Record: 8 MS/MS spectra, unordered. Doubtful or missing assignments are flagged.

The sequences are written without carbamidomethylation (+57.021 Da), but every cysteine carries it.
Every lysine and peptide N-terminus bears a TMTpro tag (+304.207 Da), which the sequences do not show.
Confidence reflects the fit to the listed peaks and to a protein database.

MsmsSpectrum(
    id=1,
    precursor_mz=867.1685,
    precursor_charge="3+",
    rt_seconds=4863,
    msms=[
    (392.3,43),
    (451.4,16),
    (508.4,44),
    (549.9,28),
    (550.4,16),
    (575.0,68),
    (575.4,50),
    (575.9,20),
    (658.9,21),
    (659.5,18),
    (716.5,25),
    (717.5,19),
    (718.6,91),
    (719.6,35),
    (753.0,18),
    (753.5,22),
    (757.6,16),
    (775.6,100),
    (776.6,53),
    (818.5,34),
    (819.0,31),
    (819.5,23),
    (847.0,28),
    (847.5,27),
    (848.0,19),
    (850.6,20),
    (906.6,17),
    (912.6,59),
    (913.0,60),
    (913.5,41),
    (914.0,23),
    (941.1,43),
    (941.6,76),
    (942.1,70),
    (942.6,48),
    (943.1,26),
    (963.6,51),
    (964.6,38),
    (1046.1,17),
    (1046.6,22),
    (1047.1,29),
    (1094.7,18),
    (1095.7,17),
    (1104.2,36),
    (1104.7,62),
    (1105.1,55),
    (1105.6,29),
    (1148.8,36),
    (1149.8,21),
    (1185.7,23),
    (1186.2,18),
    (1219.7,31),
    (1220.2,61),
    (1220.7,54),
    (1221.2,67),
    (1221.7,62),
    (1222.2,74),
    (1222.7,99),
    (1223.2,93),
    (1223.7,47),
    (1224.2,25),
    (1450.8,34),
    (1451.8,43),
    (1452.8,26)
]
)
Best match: SPQVKPASTMGMGPLGK selected as M+1
ID confidence: 90%
Modifications: only the fixed ones | Chemical formula: C96[13C]21H199N23[15N]6O31S2 | Theoretical neutral mass: 2597.4855 Da | Backbone bonds with an ion: 11 of 16 | Species: Homo sapiens | Observed mass: 2598.484 Da (M+1 peak) | Residues the ladder does not order: P2-V4, P6-A7, S8-T9, P14-L15
Labelled peaks:
775.6 y5
718.6 y4
942.1 y13++
575.0 b5++
912.6 b12++
776.6 y5 13C
963.6 y7
508.4 y2
392.3 b1
941.1 b13++
964.6 y7 13C
1148.8 b5
1104.2 y16++
719.6 y4 13C
1450.8 y12
818.5 b10++
847.0 b11++
716.5 b4
658.9 b7++
1149.8 b5 13C
753.0 b9++
1094.7 y8
1046.1 b15++
906.6 y6
451.4 y1
757.6 y5-H2O

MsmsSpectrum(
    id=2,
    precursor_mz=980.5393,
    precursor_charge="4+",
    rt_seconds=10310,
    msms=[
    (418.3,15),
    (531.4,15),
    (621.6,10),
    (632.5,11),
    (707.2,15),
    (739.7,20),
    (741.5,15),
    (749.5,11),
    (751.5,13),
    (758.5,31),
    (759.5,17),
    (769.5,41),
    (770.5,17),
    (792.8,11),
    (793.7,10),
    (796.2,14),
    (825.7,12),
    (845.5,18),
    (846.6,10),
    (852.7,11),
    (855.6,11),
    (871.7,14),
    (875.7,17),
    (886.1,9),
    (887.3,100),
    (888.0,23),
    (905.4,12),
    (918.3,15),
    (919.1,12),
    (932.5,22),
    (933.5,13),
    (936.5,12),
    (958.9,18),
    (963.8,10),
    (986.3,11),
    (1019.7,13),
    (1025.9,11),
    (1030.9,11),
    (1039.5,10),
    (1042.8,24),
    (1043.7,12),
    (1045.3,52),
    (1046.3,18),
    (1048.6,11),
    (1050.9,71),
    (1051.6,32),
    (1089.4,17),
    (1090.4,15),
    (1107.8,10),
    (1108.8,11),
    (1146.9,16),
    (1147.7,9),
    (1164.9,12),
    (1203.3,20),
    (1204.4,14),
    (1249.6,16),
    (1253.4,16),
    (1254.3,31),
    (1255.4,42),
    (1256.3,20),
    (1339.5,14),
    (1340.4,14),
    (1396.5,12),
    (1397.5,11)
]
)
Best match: IITHPNFN[Deamidated]GNTLDNDIMLIKLSSPATLNSR
ID confidence: 45%
Other contenders: IITHPNFNGNTLDNDIMLIKLSSPATLNSR selected as M+1 25%; IITHPNFNGN[Deamidated]TLDNDIMLIKLSSPATLNSR 10%; IITHPN[Deamidated]FNGNTLDNDIMLIKLSSPATLNSR 5%
Species: Sus scrofa | Observed mass: 3918.128 Da
Labelled peaks for the leading candidate:
1050.9 y26+++
769.5 b4
758.5 y7
932.5 y9
1203.3 y19++
845.5 y8
770.5 b4 13C
1089.4 y17++
759.5 y7 13C
1146.9 y18++
918.3 y14++
531.4 b2
418.3 b1
741.5 a4 or y7-NH3
796.2 y12++
1339.5 y22++
933.5 y9 13C
751.5 b4-H2O
632.5 b3
1108.8 b17++
852.7 y13++
846.6 y8 13C

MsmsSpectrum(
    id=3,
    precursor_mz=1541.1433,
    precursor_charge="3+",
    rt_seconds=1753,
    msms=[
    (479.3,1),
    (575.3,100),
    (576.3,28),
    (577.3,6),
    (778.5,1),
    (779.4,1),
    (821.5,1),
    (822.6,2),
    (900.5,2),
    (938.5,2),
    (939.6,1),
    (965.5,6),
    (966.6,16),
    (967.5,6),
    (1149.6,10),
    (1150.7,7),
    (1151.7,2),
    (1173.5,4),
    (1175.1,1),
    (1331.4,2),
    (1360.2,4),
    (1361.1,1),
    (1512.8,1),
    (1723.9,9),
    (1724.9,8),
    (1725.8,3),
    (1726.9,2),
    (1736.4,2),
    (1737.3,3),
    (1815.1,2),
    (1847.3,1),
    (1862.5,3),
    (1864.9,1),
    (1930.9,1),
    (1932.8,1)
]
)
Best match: LIRSIM[Oxidation]EECGGVHIHFPVEGSGSDTVVIRGPSSDVEK selected as M+3
ID confidence: 20%
Other contenders: LIRSIMEECGGVHIH[Oxidation]FPVEGSGSDTVVIRGPSSDVEK selected as M+3 20%; LIRSIMEECGGVHIHFP[Oxidation]VEGSGSDTVVIRGPSSDVEK selected as M+3 5%; LIRSIMEECGGVH[Oxidation]IHFPVEGSGSDTVVIRGPSSDVEK selected as M+3 5%
Observed mass: 4620.408 Da (M+3 peak)
Labelled peaks for the leading candidate:
966.6 y16-H2O++
1149.6 b17++

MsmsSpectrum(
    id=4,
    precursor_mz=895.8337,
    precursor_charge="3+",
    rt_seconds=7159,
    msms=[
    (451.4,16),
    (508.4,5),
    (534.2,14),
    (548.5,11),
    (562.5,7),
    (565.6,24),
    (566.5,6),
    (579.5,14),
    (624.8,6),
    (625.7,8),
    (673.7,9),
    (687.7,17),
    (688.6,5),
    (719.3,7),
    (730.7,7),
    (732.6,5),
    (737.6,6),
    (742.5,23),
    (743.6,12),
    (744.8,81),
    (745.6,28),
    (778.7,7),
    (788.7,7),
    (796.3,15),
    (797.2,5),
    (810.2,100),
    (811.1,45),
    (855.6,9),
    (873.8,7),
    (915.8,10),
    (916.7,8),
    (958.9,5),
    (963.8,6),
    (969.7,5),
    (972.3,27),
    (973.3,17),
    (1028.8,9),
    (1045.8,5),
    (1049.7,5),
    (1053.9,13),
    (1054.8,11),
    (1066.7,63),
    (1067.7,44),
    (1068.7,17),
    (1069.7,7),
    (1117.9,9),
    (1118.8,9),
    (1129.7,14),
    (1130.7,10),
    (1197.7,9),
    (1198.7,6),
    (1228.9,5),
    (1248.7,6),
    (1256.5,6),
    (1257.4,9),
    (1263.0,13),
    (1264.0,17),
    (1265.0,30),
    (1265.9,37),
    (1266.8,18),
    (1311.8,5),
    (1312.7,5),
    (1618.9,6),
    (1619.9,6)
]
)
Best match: KFMNPFN[Deamidated]MPNLYQK
ID confidence: 35%
Other contenders: KFMNPFNMPNLYQK selected as M+1 30%; KFMN[Deamidated]PFNMPNLYQK 25%
Species: Homo sapiens | Observed mass: 2684.479 Da
Labelled peaks for the leading candidate:
810.2 b8++
744.8 b7++
1066.7 y6
1067.7 y6 13C
565.6 b4++
742.5 y3
687.7 b6++
451.4 y1
534.2 y6++
1129.7 b4
579.5 y2
743.6 y3 13C
1130.7 b4 13C
855.6 y4
1197.7 y7
730.7 y9++
562.5 y2-NH3
1198.7 y7 13C
963.8 b11-H2O++
737.6 b1
969.7 y5
508.4 b3++
1049.7 y6-NH3

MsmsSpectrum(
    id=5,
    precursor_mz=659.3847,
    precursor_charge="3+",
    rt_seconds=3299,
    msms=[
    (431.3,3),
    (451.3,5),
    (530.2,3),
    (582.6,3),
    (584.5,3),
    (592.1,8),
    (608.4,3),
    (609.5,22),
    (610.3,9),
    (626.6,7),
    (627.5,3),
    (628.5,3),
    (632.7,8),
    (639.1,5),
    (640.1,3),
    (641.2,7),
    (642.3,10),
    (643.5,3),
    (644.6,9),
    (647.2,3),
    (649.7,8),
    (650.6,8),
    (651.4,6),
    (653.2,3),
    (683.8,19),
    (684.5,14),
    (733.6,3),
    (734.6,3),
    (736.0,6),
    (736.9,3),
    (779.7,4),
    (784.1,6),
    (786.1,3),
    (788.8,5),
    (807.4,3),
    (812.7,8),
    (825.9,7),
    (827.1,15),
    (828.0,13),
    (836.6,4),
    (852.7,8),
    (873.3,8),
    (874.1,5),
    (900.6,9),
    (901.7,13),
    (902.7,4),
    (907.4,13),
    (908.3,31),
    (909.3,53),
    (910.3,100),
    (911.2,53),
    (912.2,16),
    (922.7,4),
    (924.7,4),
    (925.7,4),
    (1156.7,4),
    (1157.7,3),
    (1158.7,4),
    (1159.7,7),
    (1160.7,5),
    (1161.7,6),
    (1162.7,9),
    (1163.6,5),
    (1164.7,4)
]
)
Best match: GVMINKDVTHPR selected as M+1
ID confidence: 70%
Observed mass: 1975.132 Da (M+1 peak)
Labelled peaks:
609.5 y5
610.3 y5 13C
852.7 b10++
784.1 b9++
1156.7 y7
733.6 b8++
1157.7 y7 13C
807.4 y11++

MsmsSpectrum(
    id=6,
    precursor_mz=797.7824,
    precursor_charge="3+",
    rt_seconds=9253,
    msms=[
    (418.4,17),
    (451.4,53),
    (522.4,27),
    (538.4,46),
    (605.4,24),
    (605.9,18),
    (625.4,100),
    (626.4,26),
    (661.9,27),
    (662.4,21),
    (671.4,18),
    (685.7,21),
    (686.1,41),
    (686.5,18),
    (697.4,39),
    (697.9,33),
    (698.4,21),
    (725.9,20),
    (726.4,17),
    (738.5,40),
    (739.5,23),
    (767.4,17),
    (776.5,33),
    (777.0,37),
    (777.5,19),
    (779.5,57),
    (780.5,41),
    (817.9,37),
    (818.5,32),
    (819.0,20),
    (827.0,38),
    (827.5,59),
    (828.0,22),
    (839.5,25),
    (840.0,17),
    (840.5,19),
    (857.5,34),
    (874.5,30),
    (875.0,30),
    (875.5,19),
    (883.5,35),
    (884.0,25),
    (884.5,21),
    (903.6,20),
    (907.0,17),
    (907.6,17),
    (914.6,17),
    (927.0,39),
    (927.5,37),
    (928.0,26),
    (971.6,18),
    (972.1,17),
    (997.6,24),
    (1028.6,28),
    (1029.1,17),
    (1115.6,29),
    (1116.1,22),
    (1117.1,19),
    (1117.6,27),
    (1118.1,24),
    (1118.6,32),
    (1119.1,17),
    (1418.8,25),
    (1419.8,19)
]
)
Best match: FRQDLMNIAGTTLSSK selected as M+1
ID confidence: 90%
Modifications: only the fixed ones | Chemical formula: C92[13C]14H178N24[15N]4O31S | Theoretical neutral mass: 2389.3285 Da | Backbone bonds with an ion: 9 of 15 | Species: Homo sapiens | Observed mass: 2390.325 Da (M+1 peak) | Residues the ladder does not order: F1-N7
Labelled peaks:
625.4 y3
451.4 y1
538.4 y2
738.5 y4
927.0 b14++
697.4 b9++
827.0 b12++
883.5 b13++
776.5 b11++
874.5 b13-H2O++
661.9 b8++
626.4 y3 13C
839.5 y5
997.6 y7
605.4 b7++
739.5 y4 13C
725.9 b10++
767.4 b11-H2O++

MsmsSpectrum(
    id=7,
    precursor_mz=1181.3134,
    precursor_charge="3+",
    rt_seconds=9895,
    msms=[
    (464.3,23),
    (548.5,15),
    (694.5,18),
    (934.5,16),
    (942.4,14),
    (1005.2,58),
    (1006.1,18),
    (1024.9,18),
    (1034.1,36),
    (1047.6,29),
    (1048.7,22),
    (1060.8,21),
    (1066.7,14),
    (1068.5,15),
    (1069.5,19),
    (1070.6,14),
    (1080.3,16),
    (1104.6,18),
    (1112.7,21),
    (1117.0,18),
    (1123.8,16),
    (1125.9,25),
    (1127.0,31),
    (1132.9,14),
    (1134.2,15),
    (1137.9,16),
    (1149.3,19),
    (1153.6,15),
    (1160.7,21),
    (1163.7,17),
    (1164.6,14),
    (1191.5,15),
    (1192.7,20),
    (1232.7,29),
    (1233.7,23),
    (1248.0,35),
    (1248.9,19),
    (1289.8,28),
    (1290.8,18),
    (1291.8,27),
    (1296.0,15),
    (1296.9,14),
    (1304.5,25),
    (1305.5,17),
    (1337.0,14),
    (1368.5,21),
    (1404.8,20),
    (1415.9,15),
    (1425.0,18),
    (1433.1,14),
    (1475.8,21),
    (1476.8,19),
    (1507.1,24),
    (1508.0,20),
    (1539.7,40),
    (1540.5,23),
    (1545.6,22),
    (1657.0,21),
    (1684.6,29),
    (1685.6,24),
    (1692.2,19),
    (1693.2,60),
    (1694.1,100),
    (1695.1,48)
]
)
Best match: FLEQQNQVLQ[Deamidated]TKWELLQQVDTSTR
ID confidence: 95%
Modifications: deamidation on Q10 | Chemical formula: C145[13C]14H255N37[15N]4O49 | Theoretical neutral mass: 3540.9073 Da | Backbone bonds with an ion: 13 of 23 | Species: Homo sapiens | Observed mass: 3540.918 Da | Residues the ladder does not order: F1-E3, Q4-Q7, T11-K12, V19-D20, T21-T23
Labelled peaks:
1005.2 y14++
1539.7 b20++
1034.1 b12++
1248.0 b15++
1047.6 y9
1684.6 b23++
1289.8 y11
1291.8 b8
464.3 y4
1048.7 y9 13C
1160.7 y10
1475.8 y12
1404.8 b9
1192.7 b7
1069.5 y15++
1476.8 y12 13C
1290.8 y11 13C
694.5 b3
1425.0 y21++
934.5 y8
1433.1 b18++

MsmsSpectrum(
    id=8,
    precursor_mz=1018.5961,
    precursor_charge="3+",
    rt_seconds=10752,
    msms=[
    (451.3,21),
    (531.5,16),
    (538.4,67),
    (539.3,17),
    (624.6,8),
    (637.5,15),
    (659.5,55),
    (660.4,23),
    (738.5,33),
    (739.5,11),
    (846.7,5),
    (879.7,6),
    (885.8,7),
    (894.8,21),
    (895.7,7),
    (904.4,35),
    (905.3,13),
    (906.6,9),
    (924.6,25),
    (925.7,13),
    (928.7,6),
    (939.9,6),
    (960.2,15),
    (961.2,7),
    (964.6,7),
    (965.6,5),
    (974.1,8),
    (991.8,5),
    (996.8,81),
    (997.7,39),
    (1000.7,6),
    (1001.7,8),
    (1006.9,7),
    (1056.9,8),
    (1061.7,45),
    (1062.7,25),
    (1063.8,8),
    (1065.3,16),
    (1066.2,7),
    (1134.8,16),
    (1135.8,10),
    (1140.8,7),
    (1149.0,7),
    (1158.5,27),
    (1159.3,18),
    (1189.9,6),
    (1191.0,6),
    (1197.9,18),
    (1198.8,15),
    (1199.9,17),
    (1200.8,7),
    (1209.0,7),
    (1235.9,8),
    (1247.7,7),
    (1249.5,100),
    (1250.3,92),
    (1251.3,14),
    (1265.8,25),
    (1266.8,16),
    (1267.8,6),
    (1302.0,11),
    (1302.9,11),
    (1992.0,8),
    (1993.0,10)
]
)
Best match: LLQPPAPIMPLDTNWPLLTVSK selected as M+1
ID confidence: 80%
Other contenders: LLQPPAPIMPLDTN[Deamidated]WPLLTVSK 5%
Species: Homo sapiens | Observed mass: 3052.766 Da (M+1 peak)
Labelled peaks for the leading candidate:
1249.5 b20-H2O++
996.8 b15++
538.4 y2
659.5 b3
1061.7 y7
738.5 y4
1158.5 b18++
1062.7 y7 13C
924.6 b6
1265.8 b9
660.4 b3 13C
894.8 y13++ or b14-H2O++
451.3 y1
1197.9 y19++
1199.9 b19-H2O++
539.3 y2 13C
1134.8 b8
1065.3 y16++
531.5 b2 or y7++
1266.8 b9 13C
637.5 y3
960.2 y14++
925.7 b6 13C
1302.0 b21++
1993.0 b15 13C
1135.8 b8 13C
906.6 b6-H2O
1992.0 b15
624.6 y8++
1209.0 b19++
964.6 y6
846.7 b13++

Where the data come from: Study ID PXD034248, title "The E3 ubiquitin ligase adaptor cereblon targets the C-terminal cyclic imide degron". The analysed material came from Homo sapiens. Protein cleavage by trypsin. The fragmentation method was CID. The fragment scans are low resolution (about ±0.5 m/z).